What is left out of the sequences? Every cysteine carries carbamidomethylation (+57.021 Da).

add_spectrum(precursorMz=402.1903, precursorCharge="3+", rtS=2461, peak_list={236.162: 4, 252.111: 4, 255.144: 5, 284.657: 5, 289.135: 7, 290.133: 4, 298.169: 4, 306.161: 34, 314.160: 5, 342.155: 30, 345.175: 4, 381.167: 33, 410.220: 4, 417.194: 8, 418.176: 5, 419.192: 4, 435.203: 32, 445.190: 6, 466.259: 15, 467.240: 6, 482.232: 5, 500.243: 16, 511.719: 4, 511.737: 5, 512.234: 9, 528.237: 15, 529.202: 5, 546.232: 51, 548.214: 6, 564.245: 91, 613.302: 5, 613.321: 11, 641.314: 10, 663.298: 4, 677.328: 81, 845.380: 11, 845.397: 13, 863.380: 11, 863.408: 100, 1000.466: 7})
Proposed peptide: FGHWIEEMR, probability 0.99
Elemental formula: C55H77N15O14S
Monoisotopic mass: 1203.5495 Da
Share of listed intensity explained: 81%
Cleavages seen: 6 of 8
Observed mass: 1203.549 Da
Order not fixed by the main ion series: F1-G2, M8-R9
Fragment assignments:
863.408 → y6
564.245 → y4
677.328 → y5
546.232 → y4-18
306.161 → y2
381.167 → internal-GHW
435.203 → y3
342.155 → b3
500.243 → a4
528.237 → b4
845.397 → y6-18
613.321 → a5
641.314 → b5
417.194 → y3-18
289.135 → y2-17
1000.466 → y7
418.176 → y3-17
314.160 → a3

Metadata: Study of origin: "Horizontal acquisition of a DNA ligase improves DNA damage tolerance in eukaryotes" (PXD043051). Species sampled: Adineta vaga. The sample: material: whole animal soluble protein extract. Enzyme: trypsin. Instrument = timsTOF Pro.